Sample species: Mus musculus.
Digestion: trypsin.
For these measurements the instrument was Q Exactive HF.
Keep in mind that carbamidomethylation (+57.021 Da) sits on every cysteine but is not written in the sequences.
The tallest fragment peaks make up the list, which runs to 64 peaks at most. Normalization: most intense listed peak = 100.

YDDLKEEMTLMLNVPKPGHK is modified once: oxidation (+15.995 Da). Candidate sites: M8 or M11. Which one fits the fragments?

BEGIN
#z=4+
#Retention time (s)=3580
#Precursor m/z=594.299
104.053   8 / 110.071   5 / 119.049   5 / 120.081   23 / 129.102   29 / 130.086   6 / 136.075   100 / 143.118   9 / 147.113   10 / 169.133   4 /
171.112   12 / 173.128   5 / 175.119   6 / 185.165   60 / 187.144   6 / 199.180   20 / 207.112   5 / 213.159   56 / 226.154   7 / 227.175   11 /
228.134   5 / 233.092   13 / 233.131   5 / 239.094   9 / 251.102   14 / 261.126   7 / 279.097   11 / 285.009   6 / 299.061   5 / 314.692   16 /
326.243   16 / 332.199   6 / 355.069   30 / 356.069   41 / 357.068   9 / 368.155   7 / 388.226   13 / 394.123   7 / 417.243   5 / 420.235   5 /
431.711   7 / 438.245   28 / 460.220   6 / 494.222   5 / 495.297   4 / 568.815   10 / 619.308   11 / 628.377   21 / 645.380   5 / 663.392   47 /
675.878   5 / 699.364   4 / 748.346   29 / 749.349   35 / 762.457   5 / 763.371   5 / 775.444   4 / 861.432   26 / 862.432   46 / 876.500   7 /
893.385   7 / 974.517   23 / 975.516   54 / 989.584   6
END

It sits on M11: YDDLKEEMTLM[Oxidation]LNVPKPGHK. ion(s): y_11^3 at 417.243, y_10^2 at 568.815 and y_12^2 at 675.878 | fits: M11 | does not fit: M8.

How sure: near certain
Ion assignments: immonium M (104.053), immonium H (110.071), y_1-H2O (129.102), y_1-NH3 (130.086), immonium Y (136.075), y_1 (147.113), a_2 (251.102), b_2 (279.097), y_6^2 (332.199), b_3 (394.123), y_11^3 (417.243), y_4-H2O (420.235), y_4 (438.245), y_9^2 (495.297), y_10^2 (568.815), y_6 (663.392), y_12^2 (675.878), y_18^3 (699.364), y_7 (762.457), y_15-H2O^2 (861.432), y_8 (876.500), b_7 (893.385), y_9 (989.584)